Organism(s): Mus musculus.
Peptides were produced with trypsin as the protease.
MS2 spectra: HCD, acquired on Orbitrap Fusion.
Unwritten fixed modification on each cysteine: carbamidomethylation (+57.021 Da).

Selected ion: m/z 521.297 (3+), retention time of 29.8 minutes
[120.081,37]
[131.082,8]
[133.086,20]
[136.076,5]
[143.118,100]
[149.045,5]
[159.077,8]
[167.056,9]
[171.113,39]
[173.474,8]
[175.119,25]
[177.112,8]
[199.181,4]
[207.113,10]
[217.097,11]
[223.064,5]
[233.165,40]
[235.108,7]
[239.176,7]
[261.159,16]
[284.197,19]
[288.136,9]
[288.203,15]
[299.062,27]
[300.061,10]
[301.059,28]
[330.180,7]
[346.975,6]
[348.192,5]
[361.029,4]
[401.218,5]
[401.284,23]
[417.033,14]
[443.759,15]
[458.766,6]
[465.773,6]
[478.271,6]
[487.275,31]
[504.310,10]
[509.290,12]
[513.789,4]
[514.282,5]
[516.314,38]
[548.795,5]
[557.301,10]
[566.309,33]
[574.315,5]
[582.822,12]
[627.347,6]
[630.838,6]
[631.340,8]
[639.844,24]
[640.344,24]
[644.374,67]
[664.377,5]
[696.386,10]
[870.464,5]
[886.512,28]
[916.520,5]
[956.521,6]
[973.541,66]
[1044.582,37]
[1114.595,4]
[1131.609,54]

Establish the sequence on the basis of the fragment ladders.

Charge 3+ and m/z 521.297 put the neutral mass of the precursor at 1560.869 Da.

y ions, from the C-terminus, starting at water plus a proton (19.018):
y1 175.119: +156.101 = R
y2 288.203: +113.084 = L/I
y3 401.284: +113.081 = L/I
y4 516.314: +115.030 = D
y5 644.374: +128.060 = Q
y ion 886.512: +242.138 = a gap that may be E + L/I, or K + N (this step gives no order)
y ion 973.541: +87.029 = S
y ion 1044.582: +71.041 = A
y ion 1131.609: +87.027 = S
Mass difference, last y ion to MH+: 430.27 = an open gap

b series from the N-terminal end, starting value H+ (1.007):
b2 171.113: +170.106 = a gap that may be A + V, or G + L/I (this step gives no order)
b3 284.197: +113.084 = L/I

Joining the ladders at b 284.197 and y 1131.609: 147.08 = F

Result: [170.106 Da]LFSAS[242.138 Da]QDLLR, incomplete where a mass is shown. Leu and Ile weigh the same, so both are written L.

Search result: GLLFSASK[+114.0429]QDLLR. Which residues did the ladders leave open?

170.106 = GL (calculated 170.106)
242.138 = K[+114.0429] (calculated 242.138)
Its calculated mass is 1560.862 Da, and the precursor gives 1560.869.

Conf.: 99%
Ion assignments: [(120.08, "Imm-F"), (131.08, "internal SA-CO"), (143.12, "a2"), (159.08, "internal SA"), (171.11, "b2"), (175.12, "y1"), (207.11, "internal FS-CO"), (217.10, "internal FS-H2O"), (233.17, "internal LF-CO"), (235.11, "internal FS"), (261.16, "internal LF"), (284.20, "b3"), (288.20, "y2"), (330.18, "internal SK[+114.0429]"), (348.19, "internal LFS"), (401.28, "y3"), (443.76, "y6++"), (478.27, "y7-H2O++"), (487.28, "y7++"), (513.79, "y8-H2O++"), (514.28, "y8-NH3++"), (516.31, "y4"), (557.30, "y9-H2O++"), (566.31, "y9++"), (627.35, "y5-NH3"), (630.84, "y10-H2O++"), (631.34, "y10-H2O++ isotope"), (639.84, "y10++"), (640.34, "y10++ isotope"), (644.37, "y5"), (696.39, "y11++"), (886.51, "y6"), (956.52, "y7-NH3"), (973.54, "y7"), (1044.58, "y8"), (1131.61, "y9")]